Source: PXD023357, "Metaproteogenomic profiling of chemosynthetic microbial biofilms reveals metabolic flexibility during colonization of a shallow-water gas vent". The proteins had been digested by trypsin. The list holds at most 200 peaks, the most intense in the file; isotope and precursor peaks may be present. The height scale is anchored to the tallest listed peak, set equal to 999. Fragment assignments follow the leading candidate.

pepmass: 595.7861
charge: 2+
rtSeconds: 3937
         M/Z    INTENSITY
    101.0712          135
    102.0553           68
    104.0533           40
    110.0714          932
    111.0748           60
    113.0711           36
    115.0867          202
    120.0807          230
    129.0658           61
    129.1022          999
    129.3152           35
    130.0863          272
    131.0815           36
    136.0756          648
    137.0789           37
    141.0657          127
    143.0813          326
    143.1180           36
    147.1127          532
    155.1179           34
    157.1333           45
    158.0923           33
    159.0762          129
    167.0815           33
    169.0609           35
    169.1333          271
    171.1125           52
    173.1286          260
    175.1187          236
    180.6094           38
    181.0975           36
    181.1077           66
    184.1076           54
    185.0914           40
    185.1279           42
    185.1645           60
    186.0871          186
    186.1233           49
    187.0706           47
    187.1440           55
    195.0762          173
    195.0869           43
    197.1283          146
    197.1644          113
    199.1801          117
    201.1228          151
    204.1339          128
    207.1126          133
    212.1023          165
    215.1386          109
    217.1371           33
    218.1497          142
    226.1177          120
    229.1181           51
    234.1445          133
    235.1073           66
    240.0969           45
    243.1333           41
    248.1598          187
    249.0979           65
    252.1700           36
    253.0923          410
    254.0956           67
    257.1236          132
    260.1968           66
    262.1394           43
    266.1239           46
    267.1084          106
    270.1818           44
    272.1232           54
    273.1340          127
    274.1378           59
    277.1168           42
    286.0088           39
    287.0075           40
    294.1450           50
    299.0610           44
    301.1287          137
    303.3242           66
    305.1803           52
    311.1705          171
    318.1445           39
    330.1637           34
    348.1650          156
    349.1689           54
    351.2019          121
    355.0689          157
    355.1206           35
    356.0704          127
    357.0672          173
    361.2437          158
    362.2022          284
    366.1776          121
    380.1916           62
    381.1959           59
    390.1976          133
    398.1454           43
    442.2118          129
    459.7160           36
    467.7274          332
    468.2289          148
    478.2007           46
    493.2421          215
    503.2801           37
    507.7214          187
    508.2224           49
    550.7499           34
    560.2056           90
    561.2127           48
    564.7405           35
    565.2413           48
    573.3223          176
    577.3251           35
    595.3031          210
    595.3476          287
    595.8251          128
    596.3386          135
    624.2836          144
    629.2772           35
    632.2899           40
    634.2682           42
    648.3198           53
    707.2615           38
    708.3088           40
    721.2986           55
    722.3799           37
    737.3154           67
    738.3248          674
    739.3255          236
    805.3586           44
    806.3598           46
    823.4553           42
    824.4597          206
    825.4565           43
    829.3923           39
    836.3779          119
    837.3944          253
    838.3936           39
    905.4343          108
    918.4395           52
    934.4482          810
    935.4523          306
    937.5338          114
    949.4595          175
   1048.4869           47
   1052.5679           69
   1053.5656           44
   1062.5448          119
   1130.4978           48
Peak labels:
y1	147.11
y2	234.14
y3	305.18
y4	362.20
y5	493.24
y6	624.28
y7	738.32
y8	837.39
y9	934.45
y9^2+	467.73
y10	1048.49
b2	143.08
b3	257.12
y1-H2O	129.10
y1-NH3	130.09
y7-NH3	721.30
b3-NH3	240.10
a2	115.09
internal NPV	311.17
internal PVNM	442.21
imm(M)	104.05
y9^2+ iso1	468.23
y7 iso1	739.33
y8 iso1	838.39
y9 iso1	935.45
Sequence: AANPVNMMGASK, 0.99
Precursor mass error: -0.6 ppm | Matched intensity: 35% | Backbone bonds with an ion: 10 of 11 | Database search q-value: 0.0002 | Order not shown by the fragments: none